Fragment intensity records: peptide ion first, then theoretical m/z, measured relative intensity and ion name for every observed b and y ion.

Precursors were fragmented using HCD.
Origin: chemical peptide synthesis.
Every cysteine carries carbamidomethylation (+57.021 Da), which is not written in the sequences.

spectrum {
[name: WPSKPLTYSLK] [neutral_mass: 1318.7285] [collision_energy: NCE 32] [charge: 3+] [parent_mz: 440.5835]
      mass     I(rel)      label
================================
   147.113       2200         y1
   255.650        100      y4^2+
   260.197       1000         y2
   306.174        400      y5^2+
   347.229       2000         y3
   362.716        200      y6^2+
   411.242       1100      y7^2+
   475.289        800      y8^2+
   510.292       1899         y4
   518.805        300      y9^2+
   567.332       2000     y10^2+
   611.340       3101         y5
   724.424       1200         y6
   821.477      10000         y7
   949.572        700         y8
  1036.604       1300         y9
}

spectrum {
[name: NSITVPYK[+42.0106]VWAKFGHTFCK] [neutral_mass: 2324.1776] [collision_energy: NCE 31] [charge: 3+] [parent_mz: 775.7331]
      mass     I(rel)      label
================================
   147.113       1600         y1
   202.082       2500         b2
   307.143        700         y2
   315.166       2200         b3
   416.214        500         b4
   454.212        400         y3
   555.260        500         y4
   749.340       1300         y6
   857.432       1200     y13^2+
   896.408       1801         y7
   905.958      10000     y14^2+
   955.493        700     y15^2+
  1006.017       1700     y16^2+
  1024.503       1400         y8
  1062.559       1200     y17^2+
  1095.540       1500         y9
  1281.620       2400        y10
  1380.688       1400        y11
}

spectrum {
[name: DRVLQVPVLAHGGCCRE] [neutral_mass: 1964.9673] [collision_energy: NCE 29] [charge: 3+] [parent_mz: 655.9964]
      mass     I(rel)      label
================================
   148.060       2400         y1
   272.135        300         b2
   306.677        700      b5^2+
   356.211       1400      b6^2+
   404.737       3301      b7^2+
   438.166       9302      y7^2+
   454.272       1000      b8^2+
   473.685       2900      y8^2+
   484.288        400         b4
   510.814        700      b9^2+
   530.227       1700      y9^2+
   546.332        600     b10^2+
   612.346       2400         b5
   614.862       2000     b11^2+
   628.287       3401     y11^2+
   643.372       1500     b12^2+
   677.821        500     y12^2+
   681.244       1400         y5
   711.415       5898         b6
   738.266      10000         y6
   875.325       5400         y7
   907.536       4399         b8
   946.362       3201         y8
  1020.620       1700         b9
  1059.446       1700         y9
  1091.657       4600        b10
  1255.567        600        y11
}

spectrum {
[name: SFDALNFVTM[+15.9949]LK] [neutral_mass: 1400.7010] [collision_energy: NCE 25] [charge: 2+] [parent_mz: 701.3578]
      mass     I(rel)      label
================================
   147.113       1000         y1
   235.108       3999         b2
   260.197       1100         y2
   350.135       6699         b3
   407.232       1400         y3
   421.172       5498         b4
   491.276        200      y8^2+
   508.280       4600         y4
   534.256       2100         b5
   584.308        300     y10^2+
   607.348       4299         y5
   648.299        700         b6
   657.842        200     y11^2+
   754.417       4600         y6
   795.367        700         b7
   868.460      10000         y7
   894.436        300         b8
   981.544       3899         y8
  1052.581       2000         y9
  1167.608       4199        y10
  1255.603        100        b11
}